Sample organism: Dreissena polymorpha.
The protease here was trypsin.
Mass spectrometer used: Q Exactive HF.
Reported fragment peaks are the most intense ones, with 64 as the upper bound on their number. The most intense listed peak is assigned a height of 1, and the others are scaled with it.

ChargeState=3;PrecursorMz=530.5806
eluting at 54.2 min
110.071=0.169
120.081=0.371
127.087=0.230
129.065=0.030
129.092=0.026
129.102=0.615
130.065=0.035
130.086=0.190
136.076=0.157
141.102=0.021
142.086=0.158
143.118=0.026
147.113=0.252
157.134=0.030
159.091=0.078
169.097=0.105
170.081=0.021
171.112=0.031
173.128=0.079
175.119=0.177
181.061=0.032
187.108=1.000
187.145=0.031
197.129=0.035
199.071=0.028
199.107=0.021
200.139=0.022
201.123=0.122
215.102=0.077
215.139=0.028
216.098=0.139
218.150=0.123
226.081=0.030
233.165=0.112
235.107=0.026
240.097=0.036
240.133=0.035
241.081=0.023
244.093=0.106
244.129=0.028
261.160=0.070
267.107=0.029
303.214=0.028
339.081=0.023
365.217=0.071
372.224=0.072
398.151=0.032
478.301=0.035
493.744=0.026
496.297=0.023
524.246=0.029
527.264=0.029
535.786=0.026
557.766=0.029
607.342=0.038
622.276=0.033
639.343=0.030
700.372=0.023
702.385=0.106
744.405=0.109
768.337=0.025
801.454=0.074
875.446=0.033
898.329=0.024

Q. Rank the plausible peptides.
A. DVNEEQMHELFAK
Certainty: 99%

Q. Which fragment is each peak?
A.
  147.11 y1
  218.15 y2
  365.22 y3
  478.30 y4
  607.34 y5
  744.41 y6
  875.45 y7
  215.10 b2
  129.10 y1-H2O
  130.09 y1-NH3
  200.14 y2-H2O
  201.12 y2-NH3
  493.74 y8-NH3^2+
  557.77 y9-H2O^2+
  187.11 a2
  216.10 int(NE-CO)
  226.08 int(NE-H2O)
  233.17 int(LF-CO)
  244.09 int(NE)
  261.16 int(LF)
  267.11 int(HE)
  398.15 int(MHE)
  527.26 int(HELF)
  110.07 immonium H
  120.08 immonium F

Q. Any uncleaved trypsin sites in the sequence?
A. Zero missed sites.

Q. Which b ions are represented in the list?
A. b2.

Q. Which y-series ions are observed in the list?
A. y1, y2, y3, y4, y5, y6 and y7.

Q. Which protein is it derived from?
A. hydroxyacid-oxoacid transhydrogenase (DPMN_072414, A0A9D3Z8I2), residues 449 to 461.